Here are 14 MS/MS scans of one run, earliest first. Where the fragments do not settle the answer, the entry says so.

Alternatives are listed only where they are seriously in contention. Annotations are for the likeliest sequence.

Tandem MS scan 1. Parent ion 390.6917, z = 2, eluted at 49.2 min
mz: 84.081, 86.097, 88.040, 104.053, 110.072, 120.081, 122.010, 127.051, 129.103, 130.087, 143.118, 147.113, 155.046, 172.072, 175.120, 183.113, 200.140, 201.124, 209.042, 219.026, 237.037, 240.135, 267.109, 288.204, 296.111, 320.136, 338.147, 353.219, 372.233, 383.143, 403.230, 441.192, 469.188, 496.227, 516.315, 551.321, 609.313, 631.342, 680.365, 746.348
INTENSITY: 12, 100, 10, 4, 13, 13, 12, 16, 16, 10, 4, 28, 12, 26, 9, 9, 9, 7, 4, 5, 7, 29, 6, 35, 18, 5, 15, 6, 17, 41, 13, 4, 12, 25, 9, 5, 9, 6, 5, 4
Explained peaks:
* 147.11 = y1
* 296.11 = y2
* 383.14 = y3
* 496.23 = y4
* 609.31 = y5
* 172.07 = b2
* 129.10 = y1-H2O
* 130.09 = y1-NH3
* 155.05 = b2-NH3
* 183.11 = LS-H2O internal
* 201.12 = LS internal
* 209.04 = SC[+45.9877]-CO internal
* 219.03 = SC[+45.9877]-H2O internal
* 237.04 = SC[+45.9877] internal
* 84.08 = imm. K-NH3
* 86.10 = imm. L/I
Rank 1: GNILSC[+45.9877]K [90%]
Neutral mass: 779.369 Da

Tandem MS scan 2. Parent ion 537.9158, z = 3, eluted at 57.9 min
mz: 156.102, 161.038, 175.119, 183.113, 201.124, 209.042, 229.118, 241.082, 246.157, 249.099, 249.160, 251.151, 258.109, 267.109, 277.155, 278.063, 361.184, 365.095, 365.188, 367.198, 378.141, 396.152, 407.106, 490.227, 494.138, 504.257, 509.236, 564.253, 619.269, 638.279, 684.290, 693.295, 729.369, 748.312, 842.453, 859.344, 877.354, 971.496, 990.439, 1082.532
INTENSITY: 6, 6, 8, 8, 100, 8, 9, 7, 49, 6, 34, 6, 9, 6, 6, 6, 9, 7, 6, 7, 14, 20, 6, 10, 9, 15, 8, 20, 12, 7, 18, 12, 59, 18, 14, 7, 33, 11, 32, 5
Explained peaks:
* 367.20 = y3
* 504.26 = y4
* 729.37 = y6
* 365.19 = y6^2
* 842.45 = y7
* 971.50 = y8
* 277.16 = b2
* 1082.53 = y9-NH3
* 249.16 = a2
* 365.10 = SC[+45.9877]Q internal
* 407.11 = C[+45.9877]QE internal
* 494.14 = SC[+45.9877]QE internal
Rank 1: LYSC[+45.9877]QELPQHGYK [40%]
Neutral mass: 1610.726 Da

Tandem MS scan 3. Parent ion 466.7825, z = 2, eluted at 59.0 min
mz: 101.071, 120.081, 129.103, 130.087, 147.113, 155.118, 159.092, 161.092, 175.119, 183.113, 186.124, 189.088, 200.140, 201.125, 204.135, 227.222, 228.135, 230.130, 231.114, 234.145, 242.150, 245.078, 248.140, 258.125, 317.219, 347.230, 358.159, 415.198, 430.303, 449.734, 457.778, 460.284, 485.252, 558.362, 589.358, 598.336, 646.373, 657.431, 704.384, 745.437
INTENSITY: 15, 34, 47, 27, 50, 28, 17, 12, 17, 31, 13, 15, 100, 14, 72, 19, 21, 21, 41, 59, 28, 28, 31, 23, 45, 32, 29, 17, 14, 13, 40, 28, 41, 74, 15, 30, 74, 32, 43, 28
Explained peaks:
* 147.11 = y1
* 204.14 = y2
* 317.22 = y3
* 430.30 = y4
* 558.36 = y6
* 657.43 = y7
* 129.10 = y1-H2O
* 130.09 = y1-NH3
* 186.12 = y2-H2O
* 258.13 = b2-H2O
* 415.20 = b4-NH3
* 485.25 = b5-H2O
* 598.34 = b6-H2O
* 101.07 = a1
* 248.14 = a2
* 457.78 = p-H2O^2
* 228.14 = VGA internal
* 242.15 = GAI internal
* 120.08 = imm. F
Rank 1: QFVGAIIGK [99%]
Neutral mass: 931.550 Da

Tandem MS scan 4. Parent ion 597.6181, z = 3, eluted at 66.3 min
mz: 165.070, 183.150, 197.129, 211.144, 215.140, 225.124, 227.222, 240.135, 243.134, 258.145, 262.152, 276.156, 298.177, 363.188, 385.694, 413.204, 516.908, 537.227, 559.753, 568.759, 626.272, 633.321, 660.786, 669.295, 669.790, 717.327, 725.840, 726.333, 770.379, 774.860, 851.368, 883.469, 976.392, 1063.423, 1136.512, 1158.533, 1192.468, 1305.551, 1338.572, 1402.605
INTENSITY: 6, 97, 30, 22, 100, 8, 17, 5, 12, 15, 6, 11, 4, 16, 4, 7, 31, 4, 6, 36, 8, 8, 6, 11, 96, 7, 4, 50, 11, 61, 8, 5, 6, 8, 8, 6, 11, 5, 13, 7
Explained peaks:
* 276.16 = y2
* 363.19 = y3
* 851.37 = y7
* 1136.51 = y9
* 568.76 = y9^2
* 626.27 = y10^2
* 1338.57 = y11
* 669.79 = y11^2
* 726.33 = y12^2
* 774.86 = y13^2
* 516.91 = y13^3
* 243.13 = b2
* 258.15 = y2-H2O
* 559.75 = y9-H2O^2
* 660.79 = y11-H2O^2
* 717.33 = y12-H2O^2
* 225.12 = b2-H2O
* 215.14 = a2
* 183.15 = LP-CO internal
* 211.14 = LP internal
* 298.18 = PIS internal
* 413.20 = PISN[+0.9840] internal
Rank 1: ELPISN[+0.9840]ERPEC[+45.9877]LSEK [90%]
Species: Danio rerio; Neutral mass: 1789.832 Da

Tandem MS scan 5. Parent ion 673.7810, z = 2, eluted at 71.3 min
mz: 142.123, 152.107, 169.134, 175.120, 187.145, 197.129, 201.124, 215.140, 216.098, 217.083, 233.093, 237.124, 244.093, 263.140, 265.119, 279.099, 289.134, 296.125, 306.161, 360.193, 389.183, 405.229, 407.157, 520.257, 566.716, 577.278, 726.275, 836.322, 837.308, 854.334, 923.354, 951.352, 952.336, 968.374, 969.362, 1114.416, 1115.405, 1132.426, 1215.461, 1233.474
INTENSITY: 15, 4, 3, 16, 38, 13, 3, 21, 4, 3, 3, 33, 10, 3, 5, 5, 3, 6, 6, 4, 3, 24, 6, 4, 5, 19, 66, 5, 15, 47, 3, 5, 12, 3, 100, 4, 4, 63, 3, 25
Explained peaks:
* 175.12 = y1
* 306.16 = y2
* 405.23 = y3
* 520.26 = y4
* 577.28 = y5
* 726.28 = y6
* 854.33 = y7
* 969.36 = y8
* 1132.43 = y9
* 566.72 = y9^2
* 1233.47 = y10
* 215.14 = b2
* 289.13 = y2-NH3
* 836.32 = y7-H2O
* 837.31 = y7-NH3
* 951.35 = y8-H2O
* 952.34 = y8-NH3
* 1114.42 = y9-H2O
* 1115.41 = y9-NH3
* 1215.46 = y10-H2O
* 197.13 = b2-H2O
* 360.19 = b3-H2O
* 187.15 = a2
* 216.10 = N[+0.9840]Q-CO internal
* 237.12 = TY-CO internal
* 244.09 = N[+0.9840]Q internal
* 265.12 = TY internal
* 279.10 = YN[+0.9840] internal
* 407.16 = YN[+0.9840]Q internal
Rank 1: ITYN[+0.9840]QC[+45.9877]GDVMR [90%]
Neutral mass: 1345.547 Da

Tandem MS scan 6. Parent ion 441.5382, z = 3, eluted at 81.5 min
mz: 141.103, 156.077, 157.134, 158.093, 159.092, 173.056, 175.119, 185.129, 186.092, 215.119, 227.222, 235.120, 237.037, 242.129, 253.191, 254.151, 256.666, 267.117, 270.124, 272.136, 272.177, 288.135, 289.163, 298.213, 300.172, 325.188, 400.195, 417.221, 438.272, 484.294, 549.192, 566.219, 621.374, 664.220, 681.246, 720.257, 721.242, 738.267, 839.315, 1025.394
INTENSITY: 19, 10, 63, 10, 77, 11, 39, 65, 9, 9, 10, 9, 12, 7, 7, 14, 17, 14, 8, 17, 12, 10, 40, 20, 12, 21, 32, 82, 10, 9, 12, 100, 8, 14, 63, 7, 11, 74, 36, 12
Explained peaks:
* 175.12 = y1
* 289.16 = y2
* 417.22 = y3
* 566.22 = y4
* 681.25 = y5
* 738.27 = y6
* 839.32 = y7
* 1025.39 = y8
* 185.13 = b2
* 298.21 = b3
* 484.29 = b4
* 158.09 = y1-NH3
* 272.14 = y2-NH3
* 400.20 = y3-NH3
* 549.19 = y4-NH3
* 664.22 = y5-NH3
* 721.24 = y6-NH3
* 157.13 = a2
* 173.06 = GN[+0.9840] internal
* 270.12 = WT-H2O internal
* 272.18 = IW-CO internal
* 288.14 = WT internal
* 300.17 = IW internal
* 159.09 = imm. W
Rank 1: IAIWTGN[+0.9840]C[+45.9877]QNR [90%]
Species: Danio rerio; Neutral mass: 1321.593 Da

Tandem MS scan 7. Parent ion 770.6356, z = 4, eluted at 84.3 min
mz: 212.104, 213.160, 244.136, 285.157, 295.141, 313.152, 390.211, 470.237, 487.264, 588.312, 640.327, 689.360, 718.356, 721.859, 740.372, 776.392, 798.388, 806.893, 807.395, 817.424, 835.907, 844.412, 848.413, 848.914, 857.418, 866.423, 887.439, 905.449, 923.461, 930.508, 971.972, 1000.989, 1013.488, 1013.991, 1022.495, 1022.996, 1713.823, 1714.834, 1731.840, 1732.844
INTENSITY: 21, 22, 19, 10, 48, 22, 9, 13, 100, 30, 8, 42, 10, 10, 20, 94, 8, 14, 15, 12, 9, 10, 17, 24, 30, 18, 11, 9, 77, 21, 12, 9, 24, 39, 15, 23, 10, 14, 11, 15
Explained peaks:
* 390.21 = y4
* 487.26 = y5
* 244.14 = y5^2
* 588.31 = y6
* 689.36 = y7
* 776.39 = y8
* 923.46 = y9
* 213.16 = b2
* 817.42 = b8
* 930.51 = b9
* 640.33 = b12^2
* 721.86 = b13^2
* 1731.84 = b16
* 866.42 = b16^2
* 971.97 = b19^2
* 1022.50 = b20^2
* 470.24 = y5-NH3
* 905.45 = y9-H2O
* 806.89 = b15-H2O^2
* 1713.82 = b16-H2O
* 857.42 = b16-H2O^2
* 1013.49 = b20-H2O^2
* 1013.99 = b20-NH3^2
* 212.10 = PGG internal
* 313.15 = TPGG internal
* 807.40 = b15-H2O^2 iso1
* 1023.00 = b20^2 iso1
* 1714.83 = b16-H2O iso1
* 1732.84 = b16 iso1
Rank 1: VILN[-17.0265]DAAHLPHDYSTTPGGTLFSTTPGGTR [35%]
Neutral mass: 3078.513 Da

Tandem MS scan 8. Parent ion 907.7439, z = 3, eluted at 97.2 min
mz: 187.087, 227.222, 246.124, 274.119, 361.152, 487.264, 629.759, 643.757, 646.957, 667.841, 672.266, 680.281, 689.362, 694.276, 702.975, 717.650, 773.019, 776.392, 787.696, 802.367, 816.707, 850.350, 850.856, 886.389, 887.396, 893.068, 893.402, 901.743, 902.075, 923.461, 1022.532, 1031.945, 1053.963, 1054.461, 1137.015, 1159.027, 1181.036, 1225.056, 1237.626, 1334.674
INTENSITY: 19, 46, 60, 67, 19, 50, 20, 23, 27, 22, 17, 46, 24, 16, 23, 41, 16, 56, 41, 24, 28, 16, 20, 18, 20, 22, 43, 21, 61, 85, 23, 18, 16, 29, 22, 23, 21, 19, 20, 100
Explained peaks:
* 487.26 = y5
* 689.36 = y7
* 776.39 = y8
* 923.46 = y9
* 1022.53 = y10
* 1237.63 = y13
* 1334.67 = y14
* 667.84 = y14^2
* 1181.04 = y23^2
* 787.70 = y23^3
* 816.71 = y24^3
* 274.12 = b2
* 361.15 = b3
* 246.12 = a2
* 901.74 = p-H2O^3
* 902.08 = p-NH3^3
Rank 1: SWSPLPDSYSQTPGGTVFSTTPGGTR with a calcium ion in place of two protons (+37.947 Da); the site is not settled [40%]
Neutral mass: 2720.210 Da

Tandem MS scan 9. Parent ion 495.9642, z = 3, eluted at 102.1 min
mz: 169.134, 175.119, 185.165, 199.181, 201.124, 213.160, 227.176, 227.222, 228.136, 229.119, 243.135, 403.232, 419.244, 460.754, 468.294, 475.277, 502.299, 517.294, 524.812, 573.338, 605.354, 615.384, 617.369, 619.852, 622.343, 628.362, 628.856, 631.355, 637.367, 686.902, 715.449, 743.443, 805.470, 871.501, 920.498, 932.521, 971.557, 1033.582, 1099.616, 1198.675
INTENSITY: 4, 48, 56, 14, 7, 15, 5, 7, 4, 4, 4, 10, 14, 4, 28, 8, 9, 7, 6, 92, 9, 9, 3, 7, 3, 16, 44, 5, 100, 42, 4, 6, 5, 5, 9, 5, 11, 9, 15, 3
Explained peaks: no ion series assigned
Rank 1: unassigned
Neutral mass: 1484.871 Da

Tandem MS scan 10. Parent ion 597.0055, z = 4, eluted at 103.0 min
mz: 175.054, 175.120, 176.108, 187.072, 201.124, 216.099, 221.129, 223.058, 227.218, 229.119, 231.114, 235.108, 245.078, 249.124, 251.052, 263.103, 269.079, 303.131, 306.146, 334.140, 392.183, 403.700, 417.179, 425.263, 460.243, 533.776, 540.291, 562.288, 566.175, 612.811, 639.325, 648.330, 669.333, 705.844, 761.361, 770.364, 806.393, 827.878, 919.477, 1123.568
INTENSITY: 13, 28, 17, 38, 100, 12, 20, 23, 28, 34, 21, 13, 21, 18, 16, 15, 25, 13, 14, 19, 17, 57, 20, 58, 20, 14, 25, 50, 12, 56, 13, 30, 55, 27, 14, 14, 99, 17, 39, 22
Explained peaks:
* 175.12 = y1
* 425.26 = y3
* 540.29 = y4
* 669.33 = y5
* 806.39 = y6
* 403.70 = y6^2
* 919.48 = y7
* 460.24 = y7^2
* 533.78 = y8^2
* 1123.57 = y9
* 562.29 = y9^2
* 612.81 = y10^2
* 648.33 = y11^2
* 705.84 = y12^2
* 770.36 = y13^2
* 827.88 = y14^2
* 187.07 = b2
* 334.14 = b3
* 639.33 = y11-H2O^2
* 761.36 = y13-H2O^2
* 417.18 = b4-H2O
* 566.18 = b5-H2O
* 306.15 = a3
* 221.13 = FT-CO internal
* 223.06 = TC[+45.9877]-CO internal
* 231.11 = FT-H2O internal
* 235.11 = FD-CO internal
* 245.08 = DE internal
* 249.12 = FT internal
* 251.05 = TC[+45.9877] internal
* 263.10 = FD internal
Rank 1: N[+0.9840]AFTC[+45.9877]FDEDATGFIHEDHLR [90%]
Species: Danio rerio; Neutral mass: 2383.993 Da

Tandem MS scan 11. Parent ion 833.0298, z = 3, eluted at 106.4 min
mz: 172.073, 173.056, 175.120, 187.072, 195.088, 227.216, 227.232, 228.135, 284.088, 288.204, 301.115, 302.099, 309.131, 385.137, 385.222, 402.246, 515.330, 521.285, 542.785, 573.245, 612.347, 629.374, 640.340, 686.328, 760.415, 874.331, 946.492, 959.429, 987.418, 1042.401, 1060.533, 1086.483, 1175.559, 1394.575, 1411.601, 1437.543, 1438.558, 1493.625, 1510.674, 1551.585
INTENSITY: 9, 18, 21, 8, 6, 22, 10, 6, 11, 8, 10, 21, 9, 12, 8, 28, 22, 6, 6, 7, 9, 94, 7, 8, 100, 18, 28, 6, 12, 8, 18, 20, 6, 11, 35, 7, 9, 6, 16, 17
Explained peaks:
* 175.12 = y1
* 288.20 = y2
* 402.25 = y3
* 515.33 = y4
* 629.37 = y5
* 760.42 = y6
* 946.49 = y7
* 1060.53 = y8
* 1175.56 = y9
* 1411.60 = y11
* 1510.67 = y12
* 173.06 = b2
* 302.10 = b3
* 874.33 = b8
* 987.42 = b9
* 1086.48 = b10
* 1437.54 = b13
* 1551.59 = b14
* 385.22 = y3-NH3
* 612.35 = y5-NH3
* 1394.58 = y11-NH3
* 1493.63 = y12-NH3
* 284.09 = b3-H2O
* 385.14 = b4-H2O
* 959.43 = a9
* 172.07 = NG internal
* 187.07 = GE internal
* 195.09 = GH internal
* 228.14 = NI internal
* 309.13 = NGH internal
* 1438.56 = b13 iso1
Rank 1: N[+0.9840]GETYNGHLVSC[+45.9877]DNWMNINLR [85%]
Species: Danio rerio; Neutral mass: 2496.068 Da

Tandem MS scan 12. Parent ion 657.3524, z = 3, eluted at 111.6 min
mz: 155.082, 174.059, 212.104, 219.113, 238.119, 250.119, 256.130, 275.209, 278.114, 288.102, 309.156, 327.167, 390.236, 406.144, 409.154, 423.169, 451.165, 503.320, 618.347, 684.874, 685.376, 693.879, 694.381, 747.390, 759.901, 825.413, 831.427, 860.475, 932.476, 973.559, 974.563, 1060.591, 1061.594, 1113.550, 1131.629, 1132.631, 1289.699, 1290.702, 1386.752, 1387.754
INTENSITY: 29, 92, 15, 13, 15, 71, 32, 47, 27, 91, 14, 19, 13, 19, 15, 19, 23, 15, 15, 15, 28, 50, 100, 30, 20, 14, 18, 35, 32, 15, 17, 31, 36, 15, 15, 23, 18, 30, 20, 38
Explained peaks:
* 831.43 = y7
* 932.48 = y8
* 212.10 = b2
* 825.41 = b8
Rank 1: NPDISIGQVITGYTSYIK via the M+1 peak [60%]
Neutral mass: 1969.035 Da (M+1 peak)

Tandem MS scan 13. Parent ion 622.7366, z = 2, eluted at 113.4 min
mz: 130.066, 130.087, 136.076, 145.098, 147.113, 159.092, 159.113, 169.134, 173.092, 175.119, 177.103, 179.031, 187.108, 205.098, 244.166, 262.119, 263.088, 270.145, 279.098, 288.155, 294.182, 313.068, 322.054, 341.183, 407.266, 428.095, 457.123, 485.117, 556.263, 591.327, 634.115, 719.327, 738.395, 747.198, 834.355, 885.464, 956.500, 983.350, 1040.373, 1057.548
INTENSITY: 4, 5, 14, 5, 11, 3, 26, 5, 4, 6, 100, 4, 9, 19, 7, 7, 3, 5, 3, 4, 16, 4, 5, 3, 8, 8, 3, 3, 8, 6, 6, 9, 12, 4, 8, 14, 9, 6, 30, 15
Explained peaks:
* 147.11 = y1
* 294.18 = y2
* 407.27 = y3
* 556.26 = y4
* 719.33 = y5
* 834.36 = y6
* 983.35 = y7
* 1040.37 = y8
* 205.10 = b2
* 262.12 = b3
* 130.09 = y1-NH3
* 177.10 = a2
* 263.09 = C[+45.9877]L internal
* 279.10 = DY internal
* 313.07 = YC[+45.9877] internal
* 322.05 = GC[+45.9877]D internal
* 428.10 = C[+45.9877]DY internal
* 485.12 = GC[+45.9877]DY internal
* 136.08 = imm. Y
Rank 1: GFGC[+45.9877]DYC[+45.9877]LFK [90%]
Species: Danio rerio; Neutral mass: 1243.459 Da

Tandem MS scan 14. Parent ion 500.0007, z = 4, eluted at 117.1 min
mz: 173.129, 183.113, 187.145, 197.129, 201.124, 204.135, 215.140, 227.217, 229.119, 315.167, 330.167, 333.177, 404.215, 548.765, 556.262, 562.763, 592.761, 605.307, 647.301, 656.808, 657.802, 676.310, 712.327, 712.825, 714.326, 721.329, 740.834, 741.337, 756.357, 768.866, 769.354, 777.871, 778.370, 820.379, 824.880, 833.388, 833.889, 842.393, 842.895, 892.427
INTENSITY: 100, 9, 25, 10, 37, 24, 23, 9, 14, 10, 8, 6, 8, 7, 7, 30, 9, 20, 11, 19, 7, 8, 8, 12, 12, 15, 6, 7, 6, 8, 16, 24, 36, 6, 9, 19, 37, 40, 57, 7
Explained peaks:
* 204.14 = y2
* 333.18 = y3
* 404.22 = y4
* 647.30 = y6
* 721.33 = y13^2
* 777.87 = y14^2
* 842.39 = y15^2
* 215.14 = b2
* 315.17 = y3-H2O
* 712.33 = y13-H2O^2
* 768.87 = y14-H2O^2
* 769.35 = y14-NH3^2
* 833.39 = y15-H2O^2
* 197.13 = b2-H2O
* 187.15 = a2
* 173.13 = TV-CO internal
* 183.11 = TV-H2O internal
* 201.12 = TV internal
* 229.12 = VE internal
* 330.17 = TVE internal
* 712.83 = y13-H2O^2 iso1
* 778.37 = y14^2 iso1
* 833.89 = y15-H2O^2 iso1
* 842.90 = y15^2 iso1
Rank 1: ITVELESVTNLLNEAEGK and a calcium ion in place of two protons (+37.947 Da), position not fixed by the fragments [40%]
Neutral mass: 1995.974 Da

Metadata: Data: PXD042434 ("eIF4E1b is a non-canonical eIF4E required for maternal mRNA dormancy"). Material from Danio rerio was analysed. Proteins were subjected to digestion with trypsin. Tandem mass spectra were obtained by HCD.